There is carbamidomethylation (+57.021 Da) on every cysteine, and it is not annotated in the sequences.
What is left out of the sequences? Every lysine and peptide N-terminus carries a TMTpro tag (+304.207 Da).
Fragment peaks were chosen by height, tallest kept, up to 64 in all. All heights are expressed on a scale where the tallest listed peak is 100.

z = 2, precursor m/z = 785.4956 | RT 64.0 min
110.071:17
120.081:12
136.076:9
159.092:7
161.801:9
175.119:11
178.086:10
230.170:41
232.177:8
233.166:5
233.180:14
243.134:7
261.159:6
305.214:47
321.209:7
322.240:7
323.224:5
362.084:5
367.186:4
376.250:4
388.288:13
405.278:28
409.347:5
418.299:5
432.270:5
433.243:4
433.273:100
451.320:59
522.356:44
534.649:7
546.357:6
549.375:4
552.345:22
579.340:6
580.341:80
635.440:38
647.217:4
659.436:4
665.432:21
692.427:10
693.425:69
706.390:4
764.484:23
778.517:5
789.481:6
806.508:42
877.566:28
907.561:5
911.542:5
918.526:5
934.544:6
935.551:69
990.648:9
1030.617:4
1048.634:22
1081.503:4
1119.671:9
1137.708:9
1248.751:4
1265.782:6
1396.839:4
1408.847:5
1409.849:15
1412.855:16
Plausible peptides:
* QFILELAK | 0.99
Modifications: only the fixed ones
Formula: C62[13C]14H126N12[15N]4O18
Calculated monoisotopic mass: 1568.9787 Da
Intensity explained: 72%
Bonds covered: 7 of 7
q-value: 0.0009
Interpreted peaks: 433.273 b1; 580.341 b2; 693.425 b3; 935.551 b5; 451.320 y1; 305.214 whole tag; 522.356 y2; 806.508 b4; 635.440 y3; 877.566 y5; 405.278 a1; 764.484 y4; 552.345 a2; 1048.634 b6; 665.432 a3; 120.081 Imm-F; 990.648 y6; 1119.671 b7; 243.134 LE internal; 789.481 b4-NH3; 261.159 FI internal; 918.526 b5-NH3; 907.561 a5; 778.517 a4; 233.166 FI-CO internal; 1030.617 b6-H2O

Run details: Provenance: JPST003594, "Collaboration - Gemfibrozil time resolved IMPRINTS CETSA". Organism(s): Homo sapiens. Sample conditions: strain: PC3; fraction: 18. Digestion of the proteins employed trypsin. Acquired on Q Exactive with HCD.